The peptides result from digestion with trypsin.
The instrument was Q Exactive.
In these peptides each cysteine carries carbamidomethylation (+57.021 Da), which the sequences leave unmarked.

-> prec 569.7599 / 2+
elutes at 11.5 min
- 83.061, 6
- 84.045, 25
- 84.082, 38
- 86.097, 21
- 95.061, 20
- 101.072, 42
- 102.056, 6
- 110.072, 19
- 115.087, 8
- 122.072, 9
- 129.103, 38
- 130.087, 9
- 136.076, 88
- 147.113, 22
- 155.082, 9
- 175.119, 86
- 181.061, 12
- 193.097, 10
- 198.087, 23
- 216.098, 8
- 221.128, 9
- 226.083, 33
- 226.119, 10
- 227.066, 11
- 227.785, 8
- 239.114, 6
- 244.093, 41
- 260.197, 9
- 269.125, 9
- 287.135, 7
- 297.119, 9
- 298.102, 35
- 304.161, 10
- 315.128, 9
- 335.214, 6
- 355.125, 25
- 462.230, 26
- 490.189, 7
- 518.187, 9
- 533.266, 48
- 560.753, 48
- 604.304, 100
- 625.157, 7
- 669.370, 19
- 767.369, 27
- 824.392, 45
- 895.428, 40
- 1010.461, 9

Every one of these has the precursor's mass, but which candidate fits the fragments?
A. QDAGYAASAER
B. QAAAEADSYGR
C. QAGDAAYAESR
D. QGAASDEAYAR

Option: A; peptide: QDAGYAASAER. b and y ions matched in the spectrum: 11 for A, 2 for B, 4 for C and 2 for D.

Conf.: high, 99%
Fragment assignments:
84.045  imm. E-H2O
101.072  a1
102.056  imm. E
136.076  imm. Y
175.119  y1
216.098  a2
226.083  b2-H2O
227.066  b2-NH3
244.093  b2
287.135  a3
297.119  b3-H2O
298.102  b3-NH3
304.161  y2
315.128  b3
355.125  b4-NH3
462.230  y4
518.187  b5-NH3
533.266  y5
560.753  precursor-H2O^2+
604.304  y6
767.369  y7
824.392  y8
895.428  y9
1010.461  y10